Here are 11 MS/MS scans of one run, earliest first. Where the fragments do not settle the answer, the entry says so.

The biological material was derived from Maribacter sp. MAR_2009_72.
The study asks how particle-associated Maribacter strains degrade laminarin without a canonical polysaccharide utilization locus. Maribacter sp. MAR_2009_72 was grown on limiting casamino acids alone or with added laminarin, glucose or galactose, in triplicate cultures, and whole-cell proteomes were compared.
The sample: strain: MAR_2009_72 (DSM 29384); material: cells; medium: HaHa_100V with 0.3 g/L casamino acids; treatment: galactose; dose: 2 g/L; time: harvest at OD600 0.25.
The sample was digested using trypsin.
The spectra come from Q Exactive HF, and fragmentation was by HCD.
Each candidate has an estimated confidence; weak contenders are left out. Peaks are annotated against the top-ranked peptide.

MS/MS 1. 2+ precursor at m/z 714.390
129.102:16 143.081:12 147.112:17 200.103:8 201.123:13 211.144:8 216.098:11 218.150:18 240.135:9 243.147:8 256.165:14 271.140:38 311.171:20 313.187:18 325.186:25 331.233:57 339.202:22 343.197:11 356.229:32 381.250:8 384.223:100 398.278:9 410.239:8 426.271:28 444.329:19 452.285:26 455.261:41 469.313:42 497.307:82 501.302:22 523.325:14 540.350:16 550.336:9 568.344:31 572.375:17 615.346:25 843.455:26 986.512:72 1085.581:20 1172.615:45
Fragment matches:
y9: 986.51
y11: 1172.62
internal VNG: 271.14
y4-H2O: 426.27
y8: 843.46
b4-H2O: 325.19
y6: 615.35
y5: 501.30
y10: 1085.58
y1: 147.11
y1-H2O: 129.10
b3: 256.17
b2: 143.08
b4: 343.20
Proposed peptide: AAISVE(me)EVNGPSIK (0.60) / AALSVE(me)EVNGPSIK (0.25)

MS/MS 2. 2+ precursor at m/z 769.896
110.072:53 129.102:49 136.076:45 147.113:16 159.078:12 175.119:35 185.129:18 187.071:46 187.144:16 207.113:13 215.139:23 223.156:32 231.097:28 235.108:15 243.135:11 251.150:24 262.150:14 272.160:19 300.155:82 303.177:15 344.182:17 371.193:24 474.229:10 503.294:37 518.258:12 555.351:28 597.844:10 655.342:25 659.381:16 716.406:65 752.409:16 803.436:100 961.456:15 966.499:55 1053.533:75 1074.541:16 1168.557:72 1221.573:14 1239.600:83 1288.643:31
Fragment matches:
imm. H: 110.07
y1: 175.12
a2: 223.16
y11: 1288.64
b2: 251.15
y9: 1074.54
y8: 961.46
y4: 518.26
Proposed peptide: HIDVLTINDE(me)EAR (0.35)

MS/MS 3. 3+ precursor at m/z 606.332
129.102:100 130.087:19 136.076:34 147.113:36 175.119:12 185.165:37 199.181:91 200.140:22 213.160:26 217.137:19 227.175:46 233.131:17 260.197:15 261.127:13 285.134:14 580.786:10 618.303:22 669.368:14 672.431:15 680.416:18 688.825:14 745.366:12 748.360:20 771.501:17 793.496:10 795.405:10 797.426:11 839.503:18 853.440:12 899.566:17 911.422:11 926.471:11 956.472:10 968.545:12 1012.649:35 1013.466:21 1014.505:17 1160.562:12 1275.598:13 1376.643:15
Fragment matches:
y1-H2O: 129.10
a2: 199.18
b2: 227.18
y1: 147.11
y1-NH3: 130.09
y2: 260.20
y12: 1376.64
y12++: 688.83
y6: 669.37
y11: 1275.60
y13++: 745.37
y10: 1160.56
y8: 926.47
y7: 797.43
y10++: 580.79
Proposed peptide: IIVLTDFSEQSNHALK as its M+2 isotope (0.99)
Matched intensity: 48%
Order not shown by the fragments: F7-S8, S11-A14

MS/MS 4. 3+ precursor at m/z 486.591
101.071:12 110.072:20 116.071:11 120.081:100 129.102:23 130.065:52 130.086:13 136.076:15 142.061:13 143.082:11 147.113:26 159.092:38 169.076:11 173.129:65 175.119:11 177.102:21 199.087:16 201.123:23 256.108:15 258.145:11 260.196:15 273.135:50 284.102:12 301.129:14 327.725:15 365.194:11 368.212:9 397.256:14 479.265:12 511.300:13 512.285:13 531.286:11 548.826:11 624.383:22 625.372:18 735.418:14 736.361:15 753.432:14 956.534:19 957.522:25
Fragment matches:
imm. F: 120.08
internal SL-CO: 173.13
a2: 273.14
imm. W: 159.09
y1: 147.11
y8: 957.52
y1-H2O: 129.10
internal SL: 201.12
y5: 624.38
imm. H: 110.07
y2: 260.20
y3: 397.26
b2: 301.13
y6: 753.43
y4: 511.30
y1-NH3: 130.09
y8++: 479.27
b2-NH3: 284.10
internal SLG: 258.15
internal INH: 365.19
Proposed peptide: NWSLGFQ(deam)INHIK (0.65) / NWSLGFQIN(deam)HIK (0.30)

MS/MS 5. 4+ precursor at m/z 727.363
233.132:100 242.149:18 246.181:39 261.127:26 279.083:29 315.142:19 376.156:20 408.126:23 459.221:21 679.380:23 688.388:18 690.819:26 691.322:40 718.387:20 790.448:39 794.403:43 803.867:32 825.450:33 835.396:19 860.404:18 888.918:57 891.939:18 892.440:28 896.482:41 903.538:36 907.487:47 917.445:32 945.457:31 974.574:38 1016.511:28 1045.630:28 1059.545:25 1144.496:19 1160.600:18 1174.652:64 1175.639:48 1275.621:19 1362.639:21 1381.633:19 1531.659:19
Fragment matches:
a2: 233.13
y16++: 888.92
y8: 896.48
y2: 246.18
y7: 825.45
b8: 917.45
y14++: 803.87
y17++: 945.46
b9: 1016.51
b2: 261.13
y9: 1059.55
b8++: 459.22
y12: 1362.64
b3: 376.16
y11: 1275.62
y10: 1160.60
y6: 688.39
y15++: 860.40
Proposed peptide: M(ox)IDIDKANVLGLDESDTYAHDDVIVK as its M+1 isotope (0.99)
Matched intensity: 47%
Order not shown by the fragments: M1-I2, I4-N8, D13-E14, D21-I24, V25-K26

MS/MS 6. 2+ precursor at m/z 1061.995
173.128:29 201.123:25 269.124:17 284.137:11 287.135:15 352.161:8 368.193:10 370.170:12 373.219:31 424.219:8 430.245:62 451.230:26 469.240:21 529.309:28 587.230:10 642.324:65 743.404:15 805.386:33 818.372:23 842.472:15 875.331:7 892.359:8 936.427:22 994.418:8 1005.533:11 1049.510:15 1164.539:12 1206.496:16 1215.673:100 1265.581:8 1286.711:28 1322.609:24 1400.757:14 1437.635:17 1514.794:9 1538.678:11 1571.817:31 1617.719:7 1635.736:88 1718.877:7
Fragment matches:
y14: 1635.74
y5: 642.32
y3: 430.25
y6: 805.39
a2: 173.13
b2: 201.12
y11: 1322.61
y14++: 818.37
y7: 936.43
b6-H2O: 469.24
y12: 1437.64
internal AGGT: 287.14
y8: 1049.51
y9: 1164.54
y13: 1538.68
internal PW: 284.14
internal PTDGTD: 587.23
b5-H2O: 368.19
y10: 1265.58
y14-H2O: 1617.72
Proposed peptide: TVAGGTPTDGTDIMYPDPWK as its M+1 isotope (0.99)
Matched intensity: 56%
Order not shown by the fragments: T1-V2, A3-T6, P16-D17, P18-K20

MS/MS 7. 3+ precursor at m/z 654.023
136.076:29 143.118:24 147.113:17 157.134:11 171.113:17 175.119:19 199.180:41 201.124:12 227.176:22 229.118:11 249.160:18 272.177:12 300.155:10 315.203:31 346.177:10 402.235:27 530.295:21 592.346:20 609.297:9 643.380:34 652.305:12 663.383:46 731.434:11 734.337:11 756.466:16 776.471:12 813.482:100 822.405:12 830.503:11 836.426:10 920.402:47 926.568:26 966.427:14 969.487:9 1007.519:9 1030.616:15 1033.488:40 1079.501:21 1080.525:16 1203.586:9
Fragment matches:
y8: 813.48
b8: 920.40
internal II-CO: 199.18
b9: 1033.49
y6: 643.38
y3: 315.20
y4: 402.24
y9: 926.57
internal IG-CO: 143.12
internal II: 227.18
y5: 530.30
internal IG: 171.11
y1: 147.11
y7: 756.47
y2-NH3: 201.12
b6: 734.34
internal IGE: 300.16
b9-CH4SO: 969.49
b11: 1203.59
Proposed peptide: SKEEM(ox)IGEIIGLLQSPAK as its M+1 isotope (0.99)
Matched intensity: 61%
Order not shown by the fragments: S1-I6, G7-E8, P16-A17

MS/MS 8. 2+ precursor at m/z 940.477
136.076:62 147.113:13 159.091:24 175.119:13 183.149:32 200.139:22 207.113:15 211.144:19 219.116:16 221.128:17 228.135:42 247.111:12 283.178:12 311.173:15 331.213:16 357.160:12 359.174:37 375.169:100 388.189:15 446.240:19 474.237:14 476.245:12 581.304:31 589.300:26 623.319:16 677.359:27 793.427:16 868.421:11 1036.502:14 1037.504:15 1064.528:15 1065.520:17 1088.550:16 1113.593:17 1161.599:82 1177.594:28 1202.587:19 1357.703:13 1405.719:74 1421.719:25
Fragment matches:
b3: 375.17
y11: 1161.60
y13: 1405.72
b2: 228.14
y11++: 581.30
a2: 200.14
a4: 446.24
internal M(ox)V-CO: 219.12
y7: 793.43
b3-CH4SO: 311.17
b4: 474.24
y1: 147.11
b3-H2O: 357.16
internal M(ox)V: 247.11
Proposed peptide: NLM(ox)VPFPPSSPSMALFK as its M+1 isotope (0.90)
Matched intensity: 47%
Order not shown by the fragments: N1-L2, P5-F6, P7-S10, P11-F16

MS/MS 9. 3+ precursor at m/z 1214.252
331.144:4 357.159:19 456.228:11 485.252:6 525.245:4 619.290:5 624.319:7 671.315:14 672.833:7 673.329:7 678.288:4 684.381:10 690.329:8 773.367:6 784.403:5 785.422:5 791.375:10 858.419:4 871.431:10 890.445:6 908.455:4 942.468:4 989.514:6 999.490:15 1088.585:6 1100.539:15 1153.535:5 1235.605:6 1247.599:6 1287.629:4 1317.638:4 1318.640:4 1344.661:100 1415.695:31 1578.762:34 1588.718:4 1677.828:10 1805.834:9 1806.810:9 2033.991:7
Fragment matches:
y12: 1344.66
y14: 1578.76
y13: 1415.70
internal PMQ: 357.16
y9: 999.49
y10: 1100.54
y5: 671.32
internal PMQV: 456.23
y7: 871.43
y15: 1677.83
b8-H2O: 791.38
internal PMQVYA: 690.33
y12++ isotope: 673.33
internal PAPMQV: 624.32
y12++: 672.83
y18: 2033.99
b13: 1235.61
y3: 485.25
b9-H2O: 890.45
y11: 1247.60
internal PMQVY: 619.29
y6: 784.40
b7-H2O: 678.29
b9: 908.46
y8: 942.47
internal PAPMQ: 525.25
b17-NH3: 1588.72
b4: 331.14
Proposed peptide: GAMAYTTIVAANASDPAPMQVYAPFTGASIGEYFR as its M+2 isotope (0.90)
Matched intensity: 84%
Order not shown by the fragments: G1-A4, Y5-V9, A10-A13, S14-A17, P18-Q20, G31-E32, Y33-R35

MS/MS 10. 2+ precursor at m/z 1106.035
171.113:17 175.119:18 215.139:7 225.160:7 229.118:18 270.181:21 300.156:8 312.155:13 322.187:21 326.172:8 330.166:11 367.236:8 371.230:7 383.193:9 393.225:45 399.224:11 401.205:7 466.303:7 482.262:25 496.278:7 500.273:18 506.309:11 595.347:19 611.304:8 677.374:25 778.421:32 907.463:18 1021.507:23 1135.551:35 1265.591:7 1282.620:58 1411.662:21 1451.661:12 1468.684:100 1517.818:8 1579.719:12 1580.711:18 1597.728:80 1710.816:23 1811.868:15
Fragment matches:
y13: 1468.68
y14: 1597.73
y11: 1282.62
y3: 393.23
y10: 1135.55
y7: 778.42
b5-H2O: 482.26
y6: 677.37
y15: 1710.82
y9: 1021.51
y2: 322.19
y12: 1411.66
b3: 270.18
b6-H2O: 595.35
b5: 500.27
y14-NH3: 1580.71
internal VE: 229.12
y1: 175.12
y8: 907.46
b2: 171.11
y16: 1811.87
internal VET-H2O: 312.16
y13-NH3: 1451.66
y14-H2O: 1579.72
b4: 399.22
y4: 506.31
internal VET: 330.17
internal IEG: 300.16
a4: 371.23
internal TIEG: 401.21
y11-NH3: 1265.59
internal TI: 215.14
Proposed peptide: GIVETIEGEFNNETGNIAFR as its M+1 isotope (0.99)
Matched intensity: 93%
Order not shown by the fragments: G1-I2, G15-N16

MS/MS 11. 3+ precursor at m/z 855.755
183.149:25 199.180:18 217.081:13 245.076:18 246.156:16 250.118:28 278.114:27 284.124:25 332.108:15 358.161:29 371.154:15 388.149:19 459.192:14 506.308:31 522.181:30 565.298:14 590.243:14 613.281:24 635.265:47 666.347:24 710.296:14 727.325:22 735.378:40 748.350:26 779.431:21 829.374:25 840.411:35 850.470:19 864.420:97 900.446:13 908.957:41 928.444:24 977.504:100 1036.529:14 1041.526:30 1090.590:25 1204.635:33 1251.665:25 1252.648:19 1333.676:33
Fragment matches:
y8: 977.50
y7: 864.42
b5: 635.27
y16++: 908.96
y6: 735.38
y10: 1204.64
y11: 1333.68
y4: 506.31
b4: 522.18
internal DEL: 358.16
a2: 250.12
b2: 278.11
b6: 748.35
internal PGE: 284.12
y9: 1090.59
internal PGESIE: 613.28
internal DE: 245.08
y2: 246.16
internal PGES: 371.15
y16-NH3++: 900.45
internal ES: 217.08
Proposed peptide: NYDELIPGESIENLIENDFLAR as its M+1 isotope (0.99)
Matched intensity: 65%
Order not shown by the fragments: N1-Y2, D3-E4, P7-I11, N17-D18, F19-L20, A21-R22